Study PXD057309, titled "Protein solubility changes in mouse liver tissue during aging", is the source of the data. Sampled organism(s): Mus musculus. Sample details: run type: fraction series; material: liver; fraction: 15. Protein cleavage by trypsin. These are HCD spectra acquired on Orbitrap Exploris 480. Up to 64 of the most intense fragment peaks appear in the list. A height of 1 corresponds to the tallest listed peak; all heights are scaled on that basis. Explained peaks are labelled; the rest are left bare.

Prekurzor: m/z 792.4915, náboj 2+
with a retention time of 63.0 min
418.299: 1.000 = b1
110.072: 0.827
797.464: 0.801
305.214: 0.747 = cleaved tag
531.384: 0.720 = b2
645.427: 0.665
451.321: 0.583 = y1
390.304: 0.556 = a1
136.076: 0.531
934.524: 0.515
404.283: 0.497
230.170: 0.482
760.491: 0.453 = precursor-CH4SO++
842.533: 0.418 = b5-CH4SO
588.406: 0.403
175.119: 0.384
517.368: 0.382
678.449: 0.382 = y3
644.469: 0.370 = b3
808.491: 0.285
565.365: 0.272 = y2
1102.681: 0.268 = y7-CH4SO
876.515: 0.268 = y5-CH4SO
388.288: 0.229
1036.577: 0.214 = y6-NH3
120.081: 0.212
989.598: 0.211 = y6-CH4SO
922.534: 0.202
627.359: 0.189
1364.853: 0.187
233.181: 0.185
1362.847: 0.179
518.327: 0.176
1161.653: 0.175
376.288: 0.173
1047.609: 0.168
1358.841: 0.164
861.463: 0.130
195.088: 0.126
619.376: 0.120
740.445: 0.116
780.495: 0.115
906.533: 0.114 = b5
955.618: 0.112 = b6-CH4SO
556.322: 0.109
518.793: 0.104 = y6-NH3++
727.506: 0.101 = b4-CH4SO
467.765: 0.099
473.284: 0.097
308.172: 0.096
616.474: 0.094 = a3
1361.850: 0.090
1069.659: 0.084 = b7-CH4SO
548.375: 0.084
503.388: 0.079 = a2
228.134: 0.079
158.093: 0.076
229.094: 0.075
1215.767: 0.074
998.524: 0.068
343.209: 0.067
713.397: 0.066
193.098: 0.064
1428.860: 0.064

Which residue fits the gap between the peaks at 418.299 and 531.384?
The residue matching the gap of 113.085 is leucine or isoleucine (L/I), residue mass 113.084.

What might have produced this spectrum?
[+304.2071]-ILLM[+15.9949]DLNK[+304.2071]
ID confidence: very strong
Close rivals: none
Apparently also in the isolation window: [+304.2071]-VLAGYNNLNLHGIAM[+15.9949]NAIR, 3+, precursor 792.11. Ions: 175.119: y1; 473.284: y4; 517.368: b2; 588.406: b3; 645.427: b4; 808.491: b5; 861.463: y8; 922.534: b6; 998.524: y9